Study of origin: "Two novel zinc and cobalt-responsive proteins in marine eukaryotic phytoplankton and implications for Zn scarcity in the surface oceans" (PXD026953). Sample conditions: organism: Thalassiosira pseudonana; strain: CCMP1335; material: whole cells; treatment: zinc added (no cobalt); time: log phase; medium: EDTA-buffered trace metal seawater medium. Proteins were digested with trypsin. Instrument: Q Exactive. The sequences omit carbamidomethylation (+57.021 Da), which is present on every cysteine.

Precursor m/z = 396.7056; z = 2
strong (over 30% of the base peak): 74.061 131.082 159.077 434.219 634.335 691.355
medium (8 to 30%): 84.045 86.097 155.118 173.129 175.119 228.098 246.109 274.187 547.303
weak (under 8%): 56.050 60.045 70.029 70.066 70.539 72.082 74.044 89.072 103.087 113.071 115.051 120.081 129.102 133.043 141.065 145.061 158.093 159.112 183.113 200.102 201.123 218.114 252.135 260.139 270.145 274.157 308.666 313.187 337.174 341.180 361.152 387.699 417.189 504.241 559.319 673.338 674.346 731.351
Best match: TGSLCVR
Match probability: 99%
Alternatives: -
Molecular formula: C31H57N11O11S; Monoisotopic mass: 791.3960 Da; Mass error: +0.8 ppm; Intensity explained: 87%; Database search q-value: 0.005; Neutral mass: 791.397 Da; Order not shown by the fragments: none
Ions assigned: {"74.061": "a(1)", "159.077": "b(2)", "434.219": "y(3)", "634.335": "y(5)", "691.355": "y(6)", "131.082": "a(2)", "547.303": "y(4)", "86.097": "imm L/I", "175.119": "y(1)", "246.109": "b(3)", "173.129": "internal SL-CO", "274.187": "y(2)", "228.098": "b(3)-H2O", "201.123": "internal SL", "60.045": "imm S", "387.699": "prec-H2O 2+", "133.043": "imm C(cam)", "218.114": "a(3)", "337.174": "y(6)-H2O 2+", "72.082": "imm V", "274.157": "y(4) 2+", "417.189": "y(3)-NH3", "308.666": "y(5)-H2O 2+", "145.061": "internal GS", "341.180": "b(4)-H2O", "141.065": "b(2)-H2O", "361.152": "internal SLC", "158.093": "y(1)-NH3", "183.113": "internal SL-H2O"}